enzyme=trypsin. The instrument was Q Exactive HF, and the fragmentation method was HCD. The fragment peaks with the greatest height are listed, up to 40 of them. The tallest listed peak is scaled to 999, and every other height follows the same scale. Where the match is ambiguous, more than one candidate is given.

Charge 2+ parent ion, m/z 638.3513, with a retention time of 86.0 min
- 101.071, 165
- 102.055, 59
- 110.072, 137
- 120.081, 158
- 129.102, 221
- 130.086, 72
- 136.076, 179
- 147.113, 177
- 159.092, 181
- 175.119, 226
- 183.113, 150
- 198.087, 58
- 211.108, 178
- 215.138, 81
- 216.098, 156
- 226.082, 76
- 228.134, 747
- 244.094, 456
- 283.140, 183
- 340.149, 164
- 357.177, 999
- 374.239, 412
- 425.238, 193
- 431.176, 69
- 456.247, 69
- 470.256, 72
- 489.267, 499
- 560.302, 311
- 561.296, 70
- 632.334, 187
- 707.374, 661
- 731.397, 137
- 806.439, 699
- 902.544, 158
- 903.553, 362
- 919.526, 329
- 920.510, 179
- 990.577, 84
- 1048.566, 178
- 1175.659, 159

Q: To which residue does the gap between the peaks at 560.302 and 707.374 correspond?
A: With a residue mass of 147.068, phenylalanine (F) matches the gap of 147.072.

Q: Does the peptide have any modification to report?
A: Affirmative: deamidation on N8.

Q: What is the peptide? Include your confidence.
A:
1. INEIVFAN(deam)GAVK | 0.99

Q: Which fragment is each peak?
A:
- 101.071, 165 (none)
- 102.055, 59 (immonium E)
- 110.072, 137 (none)
- 120.081, 158 (immonium F)
- 129.102, 221 (y(1)-H2O)
- 130.086, 72 (y(1)-NH3)
- 136.076, 179 (none)
- 147.113, 177 (y(1))
- 159.092, 181 (none)
- 175.119, 226 (none)
- 183.113, 150 (none)
- 198.087, 58 (none)
- 211.108, 178 (b(2)-NH3)
- 215.138, 81 (none)
- 216.098, 156 (NE-CO internal)
- 226.082, 76 (NE-H2O internal)
- 228.134, 747 (b(2))
- 244.094, 456 (NE internal)
- 283.140, 183 (none)
- 340.149, 164 (b(3)-NH3)
- 357.177, 999 (b(3))
- 374.239, 412 (y(4))
- 425.238, 193 (none)
- 431.176, 69 (none)
- 456.247, 69 (NEIV internal)
- 470.256, 72 (b(4))
- 489.267, 499 (y(5))
- 560.302, 311 (y(6))
- 561.296, 70 (none)
- 632.334, 187 (none)
- 707.374, 661 (y(7))
- 731.397, 137 (none)
- 806.439, 699 (y(8))
- 902.544, 158 (none)
- 903.553, 362 (none)
- 919.526, 329 (y(9))
- 920.510, 179 (none)
- 990.577, 84 (none)
- 1048.566, 178 (y(10))
- 1175.659, 159 (none)

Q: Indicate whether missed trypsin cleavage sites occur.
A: There are none.

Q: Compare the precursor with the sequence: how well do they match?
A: m/z calculated: 638.3508. Resulting error: +0.8 ppm.

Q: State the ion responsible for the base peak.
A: You are looking at b(3) at m/z 357.177, which corresponds to the first 3 residues (INE), charge 1+.